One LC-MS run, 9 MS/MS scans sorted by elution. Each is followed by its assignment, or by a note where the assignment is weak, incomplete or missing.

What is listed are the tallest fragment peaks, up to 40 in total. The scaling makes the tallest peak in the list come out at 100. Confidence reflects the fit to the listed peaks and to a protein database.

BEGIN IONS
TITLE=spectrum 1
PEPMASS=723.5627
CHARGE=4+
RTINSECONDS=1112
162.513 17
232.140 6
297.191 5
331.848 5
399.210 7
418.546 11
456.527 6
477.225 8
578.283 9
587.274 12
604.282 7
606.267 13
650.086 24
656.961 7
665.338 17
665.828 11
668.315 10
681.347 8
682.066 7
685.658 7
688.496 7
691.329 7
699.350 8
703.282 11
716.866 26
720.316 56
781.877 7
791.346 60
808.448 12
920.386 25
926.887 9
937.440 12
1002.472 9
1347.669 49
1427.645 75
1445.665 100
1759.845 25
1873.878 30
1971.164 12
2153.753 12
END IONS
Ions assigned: y2 +GR 232.140 | y4 +NM 477.225 | y5 +E 606.267 | y6 +N 720.316 | y7 +A 791.346 | y8 +E 920.386 | b3 +NRQ 399.210 | b7 808.448 | b12(2+) 681.347 | b13(2+) +A 716.866 | y6-NH3 703.282 | b16-H3PO4 1759.845 | b17-H3PO4 1873.878 | b17-H3PO4(2+) 937.440
Top hit: NRQPPSKPQEQAAES(ph)ENEANENMGR (strong)
Explained intensity: 40%
Backbone bonds with an ion: 10 of 24

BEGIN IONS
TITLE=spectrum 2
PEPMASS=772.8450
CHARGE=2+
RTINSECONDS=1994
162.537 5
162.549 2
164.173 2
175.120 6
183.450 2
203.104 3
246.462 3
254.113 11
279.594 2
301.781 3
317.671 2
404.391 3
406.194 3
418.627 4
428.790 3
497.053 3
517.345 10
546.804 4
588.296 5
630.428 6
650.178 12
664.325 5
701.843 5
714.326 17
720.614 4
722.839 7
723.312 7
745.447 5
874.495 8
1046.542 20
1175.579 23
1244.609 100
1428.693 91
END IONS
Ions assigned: y1 +R 175.120 | y4 +TLK 517.345 | y5 +I 630.428 | y6 +D 745.447 | y7 +E 874.495 | y9 +GD 1046.542 | y10 +E 1175.579 | y10(2+) 588.296 | b2 +TT 203.104 | y11-H3PO4 1244.609
Top hit: TTS(ph)EGDEDITLKR (strong) or T(ph)TSEGDEDITLKR (very weak)
Too few site-determining ions to place the modification firmly.
Explained intensity: 48%
Backbone bonds with an ion: 8 of 12

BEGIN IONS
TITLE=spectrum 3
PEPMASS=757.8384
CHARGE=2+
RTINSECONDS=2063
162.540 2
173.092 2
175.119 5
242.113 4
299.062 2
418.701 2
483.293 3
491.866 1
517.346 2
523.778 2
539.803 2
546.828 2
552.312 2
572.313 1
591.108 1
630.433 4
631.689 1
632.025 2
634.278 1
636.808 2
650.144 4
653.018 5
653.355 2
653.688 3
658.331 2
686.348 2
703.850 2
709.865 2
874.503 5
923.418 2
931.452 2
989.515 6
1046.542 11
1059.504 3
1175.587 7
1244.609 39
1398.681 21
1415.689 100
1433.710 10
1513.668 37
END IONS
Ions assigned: y1 +R 175.119 | y4 +TLK 517.346 | y5 +I 630.433 | y7 +ED 874.503 | y8 +D 989.515 | y9 +G 1046.542 | y9(2+) 523.778 | y10 +E 1175.587 | b2 +TA 173.092 | y11-H3PO4 1244.609 | y12-H3PO4(2+) 658.331 | b3-H3PO4 242.113
Top hit: TAS(ph)EGDEDITLKR (very strong)
Explained intensity: 29%
Backbone bonds with an ion: 8 of 12

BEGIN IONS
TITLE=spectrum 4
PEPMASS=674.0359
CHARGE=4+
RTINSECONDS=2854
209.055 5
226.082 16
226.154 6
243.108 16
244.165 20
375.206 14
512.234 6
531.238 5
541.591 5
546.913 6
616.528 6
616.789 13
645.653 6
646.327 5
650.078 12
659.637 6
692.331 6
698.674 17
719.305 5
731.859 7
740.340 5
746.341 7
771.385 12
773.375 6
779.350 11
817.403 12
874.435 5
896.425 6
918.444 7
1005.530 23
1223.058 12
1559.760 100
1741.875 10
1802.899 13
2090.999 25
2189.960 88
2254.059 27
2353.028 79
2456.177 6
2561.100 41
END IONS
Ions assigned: y2 +PK 244.165 | y3 +M 375.206 | y8 1005.530 | y12(2+) 731.859 | y13 +P 1559.760 | y16(3+) +HS(ph)L 659.637 | b2 +NQ 243.108 | y2-H2O 226.154 | y13-H2O(2+) 771.385 | y15-H3PO4 1741.875 | y19-H3PO4 2189.960 | y20-H3PO4 2353.028 | b2-NH3 226.082
Top hit: NQYGS(ph)SHS(ph)LPDVQDHHIKDMPK (very weak) or NQYGSS(ph)HS(ph)LPDVQDHHIKDMPK (very weak) or NQYGS(ph)S(ph)HSLPDVQDHHIKDMPK (very weak) or NQY(ph)GSSHS(ph)LPDVQDHHIKDMPK (very weak)
Too few site-determining ions to place the modification firmly.

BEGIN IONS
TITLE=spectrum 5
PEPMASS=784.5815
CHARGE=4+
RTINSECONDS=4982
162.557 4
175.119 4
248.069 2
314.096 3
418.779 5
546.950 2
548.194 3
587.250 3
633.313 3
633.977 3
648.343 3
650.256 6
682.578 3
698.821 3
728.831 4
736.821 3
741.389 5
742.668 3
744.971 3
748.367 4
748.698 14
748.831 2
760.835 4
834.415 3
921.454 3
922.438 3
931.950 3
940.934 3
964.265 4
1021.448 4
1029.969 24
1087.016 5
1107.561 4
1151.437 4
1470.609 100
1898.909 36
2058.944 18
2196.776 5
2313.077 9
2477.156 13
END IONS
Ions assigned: y1 +R 175.119 | y10(2+) 648.343 | y12(2+) +AD 741.389 | y13(2+) +W 834.415 | y15(2+) +SS 921.454 | y16 +G 1898.909 | y17 +C(cam) 2058.944 | y17(2+) 1029.969 | y19(3+) +AL 748.367 | y21 +YA 2477.156 | b2 +SC(cam) 248.069 | b8 964.265 | y17-NH3(2+) 1021.448
Top hit: SC(cam)S(ph)EDYAALC(cam)GSSWADKVHQHQSLYR (weak) or SC(cam)SEDY(ph)AALC(cam)GSSWADKVHQHQSLYR (weak)
Too few site-determining ions to place the modification firmly.

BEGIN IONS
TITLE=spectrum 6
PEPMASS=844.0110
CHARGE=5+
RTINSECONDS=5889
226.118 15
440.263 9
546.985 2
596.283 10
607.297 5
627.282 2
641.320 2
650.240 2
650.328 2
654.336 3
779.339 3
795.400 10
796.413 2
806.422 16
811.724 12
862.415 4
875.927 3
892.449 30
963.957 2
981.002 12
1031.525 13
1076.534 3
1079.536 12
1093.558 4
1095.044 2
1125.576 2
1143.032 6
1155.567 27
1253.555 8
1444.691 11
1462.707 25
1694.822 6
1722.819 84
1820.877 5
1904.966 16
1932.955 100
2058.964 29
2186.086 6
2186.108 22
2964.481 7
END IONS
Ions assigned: y4 440.263 | y7 +PEE 795.400 | y8 +P 892.449 | y11 +PPS(ph) 1253.555 | y11(2+) 627.282 | y18 2058.964 | b11(2+) 650.328 | b12 +Y 1462.707 | b14 +PY 1722.819 | b15(3+) +P 607.297 | b16 +L 1932.955 | b18(2+) +PQ 1079.536 | y11-H3PO4 1155.567 | y16-H3PO4(2+) 875.927 | y18-H3PO4(2+) 981.002 | y20-H3PO4 2186.108 | y20-H3PO4(2+) 1093.558 | y29-H2O(2+) 1694.822 | y33-H3PO4(2+) 1904.966 | b11-H2O(2+) 641.320 | b12-H2O 1444.691 | int PQ 226.118 | int PVHFD 596.283
Top hit: AHTHHLLHQHSYPYPLPQPLPVHFDPPS(ph)PPEEPPAR (strong)
Explained intensity: 83%
Backbone bonds with an ion: 10 of 35

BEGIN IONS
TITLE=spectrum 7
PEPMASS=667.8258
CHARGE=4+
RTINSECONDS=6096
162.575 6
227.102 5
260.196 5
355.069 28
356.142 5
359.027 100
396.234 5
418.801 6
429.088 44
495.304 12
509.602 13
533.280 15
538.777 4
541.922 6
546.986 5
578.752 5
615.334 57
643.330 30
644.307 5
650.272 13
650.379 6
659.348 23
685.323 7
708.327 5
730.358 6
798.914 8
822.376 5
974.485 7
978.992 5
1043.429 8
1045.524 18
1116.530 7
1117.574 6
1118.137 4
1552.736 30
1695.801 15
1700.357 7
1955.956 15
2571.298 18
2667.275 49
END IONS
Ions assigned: y2 +LK 260.196 | y5 +PEE 615.334 | y6 +D 730.358 | y8 +ML 974.485 | y9 +A 1045.524 | b11(2+) 644.307 | b12(2+) +Q 708.327 | b13 +H 1552.736 | b14(3+) +A 541.922 | b18(3+) 685.323 | b4-H3PO4 396.234 | b5-H3PO4 495.304 | b9-H2O 1043.429 | b10-H3PO4(2+) 538.777 | b10-H2O(2+) 578.752 | b12-H3PO4(2+) 659.348 | b15-H3PO4(2+) 798.914 | b18-H3PO4 1955.956 | parent-H3PO4(4+) 643.330 | int PE 227.102 | int PEE 356.142
Top hit: RAVS(ph)VHEDSLLQHAAMLDPEELK (strong) or RAVSVHEDS(ph)LLQHAAMLDPEELK (very weak)
Too few site-determining ions to place the modification firmly.
Explained intensity: 43%
Backbone bonds with an ion: 8 of 22

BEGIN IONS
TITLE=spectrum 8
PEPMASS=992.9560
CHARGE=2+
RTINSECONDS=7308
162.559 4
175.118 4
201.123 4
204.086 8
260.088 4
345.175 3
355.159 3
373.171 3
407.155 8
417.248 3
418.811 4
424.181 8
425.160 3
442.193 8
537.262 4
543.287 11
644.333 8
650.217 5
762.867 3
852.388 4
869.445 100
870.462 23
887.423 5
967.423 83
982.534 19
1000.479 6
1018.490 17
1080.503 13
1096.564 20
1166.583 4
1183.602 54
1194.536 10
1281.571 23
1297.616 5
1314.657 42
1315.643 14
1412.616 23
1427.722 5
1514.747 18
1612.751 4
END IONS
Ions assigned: y1 +R 175.118 | y3 +LE 417.248 | y8 967.423 | y9 +L 1080.503 | y10 +N 1194.536 | y11 +S 1281.571 | y12 +M 1412.616 | y14 +SI 1612.751 | b3 +GDS 260.088 | b4 +I 373.171 | b10 1018.490 | y5-H3PO4 543.287 | y6-H3PO4 644.333 | y8-H3PO4 869.445 | y9-H3PO4 982.534 | y10-H3PO4 1096.564 | y11-H3PO4 1183.602 | y12-H3PO4 1314.657 | y13-H3PO4 1427.722 | y14-H3PO4 1514.747 | b4-H2O 355.159 | b5-H2O 442.193 | b10-H2O 1000.479 | a4 345.175 | int SI 201.123
Top hit: GDSISIMSNLPQTGS(ph)LER (strong) or GDSISIMSNLPQT(ph)GSLER (very weak)
Too few site-determining ions to place the modification firmly.
Explained intensity: 83%
Backbone bonds with an ion: 9 of 17

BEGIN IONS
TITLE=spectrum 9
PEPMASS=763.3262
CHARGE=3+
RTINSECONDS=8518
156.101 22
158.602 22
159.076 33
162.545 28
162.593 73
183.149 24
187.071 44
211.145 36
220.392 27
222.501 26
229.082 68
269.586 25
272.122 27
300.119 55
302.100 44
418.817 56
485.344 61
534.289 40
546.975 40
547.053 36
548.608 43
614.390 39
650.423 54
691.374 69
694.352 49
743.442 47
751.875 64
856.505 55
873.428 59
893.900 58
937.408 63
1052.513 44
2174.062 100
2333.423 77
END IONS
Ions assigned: y4 485.344 | y5 +E 614.390 | y6 +E 743.442 | y7 +L 856.505 | y14(2+) 893.900 | y15(2+) +S 937.408 | b2 +(ac)-AD 229.082 | b3 +A 300.119 | y12-H3PO4(2+) 694.352 | y13-H3PO4(2+) 751.875 | a3 272.122 | int DAD 302.100
Top hit: (ac)-ADADSWDADS(ph)FELEEPLKK (very strong)
Explained intensity: 39%
Backbone bonds with an ion: 8 of 18

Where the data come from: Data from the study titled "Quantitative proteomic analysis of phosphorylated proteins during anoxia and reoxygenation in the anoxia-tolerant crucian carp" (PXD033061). Sample source (organism): Carassius carassius. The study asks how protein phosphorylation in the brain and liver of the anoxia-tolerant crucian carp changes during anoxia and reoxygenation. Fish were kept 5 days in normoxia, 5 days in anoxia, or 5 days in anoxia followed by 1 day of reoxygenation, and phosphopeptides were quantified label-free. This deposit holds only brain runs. Sample conditions: material: brain; extract: phosphopeptides (TiO2 enrichment). Protease for the digest: trypsin. The instrument was Q Exactive.